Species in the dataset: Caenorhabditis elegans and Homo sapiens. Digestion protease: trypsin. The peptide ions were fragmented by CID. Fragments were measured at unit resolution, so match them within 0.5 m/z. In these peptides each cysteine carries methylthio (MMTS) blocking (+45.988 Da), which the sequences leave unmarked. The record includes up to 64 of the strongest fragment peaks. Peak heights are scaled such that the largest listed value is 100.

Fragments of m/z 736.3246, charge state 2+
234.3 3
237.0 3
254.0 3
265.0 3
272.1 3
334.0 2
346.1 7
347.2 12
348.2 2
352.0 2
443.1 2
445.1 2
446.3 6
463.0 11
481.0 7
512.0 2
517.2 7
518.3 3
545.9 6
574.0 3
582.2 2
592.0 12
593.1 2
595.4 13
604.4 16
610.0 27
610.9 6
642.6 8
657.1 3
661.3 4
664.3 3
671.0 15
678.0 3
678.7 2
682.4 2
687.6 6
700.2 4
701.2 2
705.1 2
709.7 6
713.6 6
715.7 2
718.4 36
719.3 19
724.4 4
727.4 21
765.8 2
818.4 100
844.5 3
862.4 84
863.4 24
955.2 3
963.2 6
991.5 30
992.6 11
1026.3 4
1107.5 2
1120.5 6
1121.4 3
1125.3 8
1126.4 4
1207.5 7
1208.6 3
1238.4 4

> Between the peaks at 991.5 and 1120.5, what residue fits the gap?
They sit 129.0 apart, and that matches glutamate (E) (residue mass 129.0).

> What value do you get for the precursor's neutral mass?
By the relation M = (m/z − 1.00728) × 2, M is 1470.635 Da.

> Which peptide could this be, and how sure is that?
DCSEEPTFAVLSK
Confidence: 0.99

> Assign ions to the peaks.
ion	m/z
y3	347.2
y4	446.3
y5	517.2
y6	664.3
y8	862.4
y9	991.5
y10	1120.5
y11	1207.5
y11++	604.4
y12++	678.7
b2	265.0
b3	352.0
b4	481.0
b5	610.0
b8	955.2
b9	1026.3
b10	1125.3
b11	1238.4
y8-H2O	844.5
y11-H2O++	595.4
b3-H2O	334.0
b4-H2O	463.0
b5-H2O	592.0
b10-H2O	1107.5
a2	237.0
a5	582.2
p-H2O++	727.4
y5 isotope	518.3
b5 isotope	610.9
y8 isotope	863.4
y9 isotope	992.6
y10 isotope	1121.4
b10 isotope	1126.4
y11 isotope	1208.6